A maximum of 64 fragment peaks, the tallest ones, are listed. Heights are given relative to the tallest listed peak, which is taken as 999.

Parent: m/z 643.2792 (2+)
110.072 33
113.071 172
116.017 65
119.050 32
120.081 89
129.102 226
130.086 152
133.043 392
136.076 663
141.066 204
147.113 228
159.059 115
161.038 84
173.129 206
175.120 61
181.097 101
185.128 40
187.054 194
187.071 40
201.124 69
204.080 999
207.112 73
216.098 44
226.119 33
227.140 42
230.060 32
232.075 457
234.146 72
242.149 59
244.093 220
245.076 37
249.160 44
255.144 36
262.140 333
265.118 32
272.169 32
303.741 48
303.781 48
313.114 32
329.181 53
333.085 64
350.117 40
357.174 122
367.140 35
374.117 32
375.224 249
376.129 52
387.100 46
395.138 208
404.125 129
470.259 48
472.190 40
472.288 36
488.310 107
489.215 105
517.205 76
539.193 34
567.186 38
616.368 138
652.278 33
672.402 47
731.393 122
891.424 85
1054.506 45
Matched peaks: 147.113 [y(1) +K]; 262.140 [y(2) +D]; 375.224 [y(3) +L]; 488.310 [y(4) +I]; 616.368 [y(6) +GA]; 731.393 [y(7) +N[+0.9840]]; 891.424 [y(8) +C[+57.0215]]; 232.075 [b(2) +C[+57.0215]A]; 395.138 [b(3) +Y]; 129.102 [y(1)-H2O]; 130.086 [y(1)-NH3]; 133.043 [a(1)]; 204.080 [a(2)]; 367.140 [a(3)]; 185.128 [internal-AI]; 242.149 [internal-GAI]; 244.093 [internal-N[+0.9840]GA]; 333.085 [internal-C[+57.0215]N[+0.9840]G]; 404.125 [internal-C[+57.0215]N[+0.9840]GA]; 136.076 [imm(Y)]
Leading candidate: C[+57.0215]AYC[+57.0215]N[+0.9840]GAILDK (confidence 99%)
Mods: carbamidomethylation on C1, carbamidomethylation on C4 and deamidation on N5; Formula: C53H84N14O19S2; Theoretical neutral mass: 1284.5479 Da; Precursor mass error: -3.1 ppm; Intensity explained: 63%; Bond coverage: 8 of 10; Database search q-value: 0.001; Stretches of unproven order: C1-A2, G6-A7

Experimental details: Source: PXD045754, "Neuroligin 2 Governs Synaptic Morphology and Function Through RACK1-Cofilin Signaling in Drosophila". The specimen is from Drosophila melanogaster. Protein digestion was performed with trypsin. Which instrument and fragmentation? Q Exactive and HCD.